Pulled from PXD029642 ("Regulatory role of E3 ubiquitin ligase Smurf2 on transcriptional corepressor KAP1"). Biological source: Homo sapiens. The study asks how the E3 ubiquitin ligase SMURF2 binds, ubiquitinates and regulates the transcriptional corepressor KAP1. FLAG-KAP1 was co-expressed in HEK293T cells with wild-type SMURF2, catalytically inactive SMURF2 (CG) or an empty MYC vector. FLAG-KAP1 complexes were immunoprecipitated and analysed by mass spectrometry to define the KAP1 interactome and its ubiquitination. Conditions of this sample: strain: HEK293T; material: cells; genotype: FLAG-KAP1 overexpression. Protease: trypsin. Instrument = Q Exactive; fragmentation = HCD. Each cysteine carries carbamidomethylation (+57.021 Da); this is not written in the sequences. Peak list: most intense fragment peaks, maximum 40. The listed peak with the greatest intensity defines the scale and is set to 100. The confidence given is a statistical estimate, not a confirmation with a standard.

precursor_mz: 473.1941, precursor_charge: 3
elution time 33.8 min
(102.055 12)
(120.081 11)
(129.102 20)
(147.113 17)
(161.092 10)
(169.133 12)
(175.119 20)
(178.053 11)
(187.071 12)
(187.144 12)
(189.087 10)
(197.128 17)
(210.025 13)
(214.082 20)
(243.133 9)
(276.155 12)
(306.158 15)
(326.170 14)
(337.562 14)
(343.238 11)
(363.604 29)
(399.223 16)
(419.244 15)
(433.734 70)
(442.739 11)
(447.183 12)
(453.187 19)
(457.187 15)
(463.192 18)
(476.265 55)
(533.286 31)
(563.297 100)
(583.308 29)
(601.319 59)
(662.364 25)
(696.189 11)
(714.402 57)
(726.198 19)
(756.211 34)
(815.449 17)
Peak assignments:
mz,ion
175.119,y1 +R
306.158,y2 +M
419.244,y3 +L
476.265,y4 +G
563.297,y5 +S
662.364,y6 +V
756.211,b7
102.055,imm(E)
Peptide matches: {"SRSGEGEVSGLMR with an iron(III) ion in place of three protons (+52.911 Da); the site is not settled": "highly likely"}
From protein: Transcription intermediary factor 1-beta (TRIM28, Q13263)
Protein positions: 471-483
Protein's organism: Homo sapiens